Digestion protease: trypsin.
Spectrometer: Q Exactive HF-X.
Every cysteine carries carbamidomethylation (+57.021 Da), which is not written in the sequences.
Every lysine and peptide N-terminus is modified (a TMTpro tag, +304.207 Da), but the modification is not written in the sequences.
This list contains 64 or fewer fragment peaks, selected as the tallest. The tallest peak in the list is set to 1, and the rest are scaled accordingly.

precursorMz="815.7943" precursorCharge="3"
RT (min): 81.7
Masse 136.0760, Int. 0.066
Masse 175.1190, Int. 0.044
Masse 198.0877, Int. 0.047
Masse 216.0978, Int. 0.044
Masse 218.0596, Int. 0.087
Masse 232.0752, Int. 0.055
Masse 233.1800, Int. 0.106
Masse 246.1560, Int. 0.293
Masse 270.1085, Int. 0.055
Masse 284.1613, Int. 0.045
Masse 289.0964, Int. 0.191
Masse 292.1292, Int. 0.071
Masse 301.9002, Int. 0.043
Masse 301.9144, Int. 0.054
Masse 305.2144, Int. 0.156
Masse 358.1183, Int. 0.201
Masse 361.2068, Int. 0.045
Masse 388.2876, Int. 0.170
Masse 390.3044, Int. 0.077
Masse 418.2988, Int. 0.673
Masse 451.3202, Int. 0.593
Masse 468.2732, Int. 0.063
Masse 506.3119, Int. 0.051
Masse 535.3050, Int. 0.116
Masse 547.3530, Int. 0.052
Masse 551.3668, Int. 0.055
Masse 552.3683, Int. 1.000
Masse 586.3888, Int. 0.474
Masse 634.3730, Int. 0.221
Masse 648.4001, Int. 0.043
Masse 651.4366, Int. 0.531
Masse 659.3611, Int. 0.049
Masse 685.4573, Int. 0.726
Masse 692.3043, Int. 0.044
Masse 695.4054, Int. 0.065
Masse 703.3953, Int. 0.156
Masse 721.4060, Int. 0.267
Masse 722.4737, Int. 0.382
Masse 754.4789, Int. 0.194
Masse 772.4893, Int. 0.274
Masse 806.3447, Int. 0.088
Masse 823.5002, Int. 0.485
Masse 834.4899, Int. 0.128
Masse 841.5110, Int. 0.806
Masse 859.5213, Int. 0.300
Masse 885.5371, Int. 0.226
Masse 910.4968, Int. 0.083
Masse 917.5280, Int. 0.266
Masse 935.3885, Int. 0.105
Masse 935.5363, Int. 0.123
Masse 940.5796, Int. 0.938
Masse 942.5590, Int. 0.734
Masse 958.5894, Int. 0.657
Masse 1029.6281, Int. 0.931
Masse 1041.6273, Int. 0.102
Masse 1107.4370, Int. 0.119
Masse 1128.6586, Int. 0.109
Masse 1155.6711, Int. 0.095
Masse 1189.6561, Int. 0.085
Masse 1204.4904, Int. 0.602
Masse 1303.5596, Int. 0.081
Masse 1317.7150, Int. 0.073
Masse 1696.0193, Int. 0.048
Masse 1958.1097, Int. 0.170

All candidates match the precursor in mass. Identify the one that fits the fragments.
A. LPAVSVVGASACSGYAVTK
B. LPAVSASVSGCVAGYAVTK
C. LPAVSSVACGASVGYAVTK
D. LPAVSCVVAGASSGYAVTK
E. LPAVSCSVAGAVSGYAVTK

LPAVSSVACGASVGYAVTK, listed as C.

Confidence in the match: 99%
Ion assignments:
- 451.3202: y1
- 552.3683: y2
- 651.4366: y3
- 722.4737: y4
- 885.5371: y5
- 942.5590: y6
- 1041.6273: y7
- 1128.6586: y8
- 418.2988: b1
- 586.3888: b3
- 685.4573: b4
- 772.4893: b5
- 859.5213: b6
- 958.5894: b7
- 1029.6281: b8
- 1189.6561: b9
- 1317.7150: b11
- 754.4789: b5-18
- 841.5110: b6-18
- 940.5796: b7-18
- 390.3044: a1
- 198.0877: internal GAS-18
- 216.0978: internal GAS
- 218.0596: internal CG
- 232.0752: internal AC
- 289.0964: internal ACG
- 292.1292: internal GYA
- 136.0760: imm. Y
- 305.2144: tag ion
Probable co-eluting peptide: TEVSLTLTNKFDVPGDENAEMDAR [z=4] - y1 175.1190, y2 246.1560, b2 535.3050, b3 634.3730, y6 692.3043, b4 721.4060, y7 806.3447, b5 834.4899, y8 935.3885, b6 935.5363, y10 1107.4370, y11 1204.4904, y12 1303.5596, b10 1696.0193, b12 1958.1097